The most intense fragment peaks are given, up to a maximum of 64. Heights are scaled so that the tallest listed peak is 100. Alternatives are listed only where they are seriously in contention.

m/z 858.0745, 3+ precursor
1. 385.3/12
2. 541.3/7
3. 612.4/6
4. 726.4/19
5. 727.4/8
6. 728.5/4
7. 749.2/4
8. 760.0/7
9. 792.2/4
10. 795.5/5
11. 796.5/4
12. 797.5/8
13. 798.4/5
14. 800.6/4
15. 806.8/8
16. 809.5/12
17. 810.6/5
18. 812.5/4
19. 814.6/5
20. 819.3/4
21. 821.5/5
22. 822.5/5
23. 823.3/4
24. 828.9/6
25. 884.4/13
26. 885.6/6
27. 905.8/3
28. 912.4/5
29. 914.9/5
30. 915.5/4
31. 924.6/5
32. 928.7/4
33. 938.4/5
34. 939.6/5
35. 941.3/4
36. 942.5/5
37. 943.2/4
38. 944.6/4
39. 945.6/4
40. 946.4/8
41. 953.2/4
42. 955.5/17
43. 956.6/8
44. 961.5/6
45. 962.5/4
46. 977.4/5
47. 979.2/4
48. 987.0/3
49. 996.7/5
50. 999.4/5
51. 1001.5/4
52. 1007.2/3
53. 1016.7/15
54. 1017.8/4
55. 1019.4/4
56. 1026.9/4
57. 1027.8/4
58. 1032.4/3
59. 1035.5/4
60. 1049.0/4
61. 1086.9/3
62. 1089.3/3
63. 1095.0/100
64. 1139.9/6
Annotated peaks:
m/z 385.3: y4
m/z 541.3: y5 +R
m/z 612.4: y6 +A
m/z 726.4: y7 +N
m/z 797.5: y8 +A
m/z 884.4: y9 +S
m/z 955.5: y10 +A
m/z 806.8: y16²⁺
m/z 749.2: b6
m/z 961.5: b8 +LV
m/z 809.5: b14²⁺
m/z 1016.7: b19²⁺
m/z 1095.0: b20²⁺ +R
m/z 727.4: y7 M+1
m/z 885.6: y9 M+1
m/z 956.6: y10 M+1
m/z 962.5: b8 M+1
Ranked matches:
* DDC[+57.0215]TQELVDWGKAVASANARPPTA | 90%
Formula: C108H170N32O39S | Explained intensity: 55% | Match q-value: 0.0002 | Organism: Schizosaccharomyces pombe | Order not shown by the fragments: D1-E6, L7-V8, D9-V14, P21-A24

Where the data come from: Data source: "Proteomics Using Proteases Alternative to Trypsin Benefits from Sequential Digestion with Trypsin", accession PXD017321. Sample origin: Schizosaccharomyces pombe OY26. Sample conditions: strain: oy26; material: whole cell lysate; extract: in-gel digest with AspN. The enzyme used for digestion was Asp-N. Spectra from LTQ Orbitrap Elite, fragmentation method CID. The fragment scans are low resolution (about ±0.5 m/z).